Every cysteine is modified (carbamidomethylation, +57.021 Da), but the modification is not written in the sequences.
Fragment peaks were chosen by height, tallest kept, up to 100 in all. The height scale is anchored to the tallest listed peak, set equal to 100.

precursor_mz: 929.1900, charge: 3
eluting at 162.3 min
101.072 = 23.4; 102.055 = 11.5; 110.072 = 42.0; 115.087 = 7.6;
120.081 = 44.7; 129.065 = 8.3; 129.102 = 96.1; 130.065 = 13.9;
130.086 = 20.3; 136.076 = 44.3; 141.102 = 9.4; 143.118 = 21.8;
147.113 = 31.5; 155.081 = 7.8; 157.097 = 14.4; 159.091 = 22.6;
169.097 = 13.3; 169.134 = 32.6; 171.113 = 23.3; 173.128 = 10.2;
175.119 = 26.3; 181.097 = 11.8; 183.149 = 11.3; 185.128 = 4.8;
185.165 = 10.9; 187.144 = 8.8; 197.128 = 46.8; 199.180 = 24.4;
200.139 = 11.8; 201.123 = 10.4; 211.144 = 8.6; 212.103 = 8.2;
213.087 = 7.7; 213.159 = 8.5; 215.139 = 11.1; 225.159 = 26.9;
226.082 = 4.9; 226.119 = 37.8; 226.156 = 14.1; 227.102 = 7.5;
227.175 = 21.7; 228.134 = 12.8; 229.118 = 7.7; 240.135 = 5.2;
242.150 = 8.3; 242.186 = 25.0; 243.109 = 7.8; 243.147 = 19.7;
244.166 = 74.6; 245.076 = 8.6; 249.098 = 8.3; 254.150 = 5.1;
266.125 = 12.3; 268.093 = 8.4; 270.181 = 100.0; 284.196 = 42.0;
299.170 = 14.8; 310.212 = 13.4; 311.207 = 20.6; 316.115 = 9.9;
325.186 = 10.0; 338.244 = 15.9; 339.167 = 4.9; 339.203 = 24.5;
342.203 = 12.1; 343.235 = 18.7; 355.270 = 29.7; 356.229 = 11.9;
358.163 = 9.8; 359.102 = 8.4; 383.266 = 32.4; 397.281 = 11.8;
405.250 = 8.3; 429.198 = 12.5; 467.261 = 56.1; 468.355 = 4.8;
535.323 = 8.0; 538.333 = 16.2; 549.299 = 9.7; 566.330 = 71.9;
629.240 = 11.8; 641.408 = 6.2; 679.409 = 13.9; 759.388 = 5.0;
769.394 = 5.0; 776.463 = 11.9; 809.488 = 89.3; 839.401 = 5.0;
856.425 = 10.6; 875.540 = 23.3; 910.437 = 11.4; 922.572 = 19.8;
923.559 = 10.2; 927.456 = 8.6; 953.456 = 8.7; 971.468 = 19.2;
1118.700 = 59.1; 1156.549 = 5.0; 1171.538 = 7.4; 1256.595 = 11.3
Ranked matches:
- VGILLDEASGVNKNQQPVLPAGLQVPK at M+1 - 0.30
- VGILLDEASGVNKN[Deamidated]QQPVLPAGLQVPK - 0.20
- VGILLDEASGVN[Deamidated]KNQQPVLPAGLQVPK - 0.15
- VGILLDEASGVNKNQ[Deamidated]QPVLPAGLQVPK - 0.10
- other - 0.25
Neutral mass: 2784.548 Da (M+1 peak)
Labelled peaks, taking the likeliest candidate:
270.181	b3
129.102	a2
809.488	y8
244.166	y2
566.330	int PAGLQV
1118.700	y11
467.261	int PAGLQ
284.196	int GIL
226.119	int PAG
383.266	b4
147.113	y1
355.270	a4
242.186	a3
339.203	int LPAG
101.072	imm. Q
130.086	y1-NH3
922.572	y9
343.235	y3
299.170	int GLQ
157.097	b2
226.156	y2-H2O
310.212	int PVL
429.198	int LDEA
342.203	int LLD
397.281	int GILL
102.055	imm. E
325.186	int QPV
316.115	int DEA
358.163	int LDE
405.250	y8^2+
242.150	int AGL
535.323	int PVLPAG

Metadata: Sample from Homo sapiens. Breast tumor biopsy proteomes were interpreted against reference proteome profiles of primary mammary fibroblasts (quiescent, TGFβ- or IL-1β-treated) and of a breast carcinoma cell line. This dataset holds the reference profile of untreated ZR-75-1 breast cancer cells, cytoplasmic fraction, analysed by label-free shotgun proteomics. Experimental condition: strain: ZR-75-1; material: cultured breast cancer cells; health: breast carcinoma cell line; method: label-free LC-MS/MS, Q Exactive. Enzymatic digestion was performed using trypsin. Note that fragmentation was by HCD.